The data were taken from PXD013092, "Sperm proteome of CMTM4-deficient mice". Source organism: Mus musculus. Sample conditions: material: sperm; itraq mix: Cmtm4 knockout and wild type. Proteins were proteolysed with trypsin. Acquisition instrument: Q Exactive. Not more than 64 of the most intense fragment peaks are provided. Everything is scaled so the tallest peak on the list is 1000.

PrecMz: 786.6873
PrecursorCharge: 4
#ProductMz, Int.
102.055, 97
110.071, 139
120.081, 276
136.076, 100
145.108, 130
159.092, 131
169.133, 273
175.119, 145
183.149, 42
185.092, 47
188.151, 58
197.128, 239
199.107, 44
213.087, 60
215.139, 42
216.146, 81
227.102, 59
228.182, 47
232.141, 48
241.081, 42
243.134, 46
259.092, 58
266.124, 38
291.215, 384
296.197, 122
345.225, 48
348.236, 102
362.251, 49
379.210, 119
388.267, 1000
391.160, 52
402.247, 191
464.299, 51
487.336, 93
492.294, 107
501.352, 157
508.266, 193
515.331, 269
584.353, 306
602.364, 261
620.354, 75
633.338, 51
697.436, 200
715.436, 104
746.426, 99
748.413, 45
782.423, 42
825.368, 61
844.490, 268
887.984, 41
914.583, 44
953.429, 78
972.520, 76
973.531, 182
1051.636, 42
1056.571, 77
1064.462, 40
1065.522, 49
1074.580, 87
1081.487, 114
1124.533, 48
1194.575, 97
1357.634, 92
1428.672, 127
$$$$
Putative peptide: [iTRAQ4plex]-SLGLSLEETPVVFENVSFHQATILPK[iTRAQ4plex], 99%
Calculated mass: 3142.7158 Da
Matched intensity: 68%
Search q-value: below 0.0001
Source protein: Fatty acid synthase (Fasn, P19096)
Species: Mus musculus
Neutral mass: 3142.720 Da
Labelled peaks: y(2) (388.27) | y(1) (291.22) | b(5)-H2O (584.35) | F immonium (120.08) | internal-PV-CO (169.13) | b(4) (515.33) | b(7) (844.49) | b(5) (602.36) | internal-PV (197.13) | b(6)-H2O (697.44) | b(3) (402.25) | b(8) (973.53) | y(3) (501.35) | H immonium (110.07) | intact tag (145.11) | internal-PVV (296.20) | E immonium (102.06) | a(4) (487.34) | b(9) (1074.58) | b(9)-H2O (1056.57) | internal-EE (259.09) | internal-FEN (391.16) | b(2) (345.23) | b(1) (232.14) | internal-LE (243.13) | internal-TP (199.11) | y(7) (914.58) | prec-NH3^4 (782.42) | internal-EE-H2O (241.08) | internal-TI (215.14) | y(8) (1051.64) | y(14)^2 (887.98) | internal-HQ (266.12)